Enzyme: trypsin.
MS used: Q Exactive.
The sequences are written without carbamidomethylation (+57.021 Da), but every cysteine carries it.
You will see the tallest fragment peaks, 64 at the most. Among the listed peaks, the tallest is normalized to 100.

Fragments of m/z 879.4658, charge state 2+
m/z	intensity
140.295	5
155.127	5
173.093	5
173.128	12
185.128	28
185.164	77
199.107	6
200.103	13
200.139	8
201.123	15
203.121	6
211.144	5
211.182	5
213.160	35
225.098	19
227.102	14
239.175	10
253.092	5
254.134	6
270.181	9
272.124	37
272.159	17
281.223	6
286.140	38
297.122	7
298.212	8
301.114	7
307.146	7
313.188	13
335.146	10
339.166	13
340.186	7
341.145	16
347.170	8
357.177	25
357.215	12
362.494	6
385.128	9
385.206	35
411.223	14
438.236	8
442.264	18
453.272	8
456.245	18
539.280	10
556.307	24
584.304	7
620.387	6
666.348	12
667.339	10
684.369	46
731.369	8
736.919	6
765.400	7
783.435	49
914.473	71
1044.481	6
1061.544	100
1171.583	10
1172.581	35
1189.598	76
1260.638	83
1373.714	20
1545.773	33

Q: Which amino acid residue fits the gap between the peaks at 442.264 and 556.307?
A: The spacing of 114.043 matches asparagine (N), whose residue mass is 114.043.

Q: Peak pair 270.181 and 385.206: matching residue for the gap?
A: A gap of 115.025 fits aspartate (D), residue mass 115.027.

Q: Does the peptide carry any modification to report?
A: Yes, modified as follows: a heavy SILAC label on R16.

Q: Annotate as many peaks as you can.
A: 185.128 [y1], 272.159 [y2], 442.264 [y4], 556.307 [y5], 684.369 [y6], 783.435 [y7], 914.473 [y8], 1061.544 [y9], 1189.598 [y10], 1260.638 [y11], 1545.773 [y14], 213.160 [b2], 270.181 [b3], 385.206 [b4], 539.280 [y5-NH3], 667.339 [y6-NH3], 1171.583 [y10-H2O], 1172.581 [y10-NH3], 185.164 [a2], 357.215 [a4], 173.128 [int LS-CO], 200.103 [int AQ], 201.123 [int LS], 272.124 [int VGD], 286.140 [int GDL], 313.188 [int LAQ], 347.170 [int AQF], 357.177 [int GDLA]

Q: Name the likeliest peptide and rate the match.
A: IVGDLAQFMVQNGLSR(+10) (prob. 99%)

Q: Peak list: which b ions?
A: b2, b3 and b4.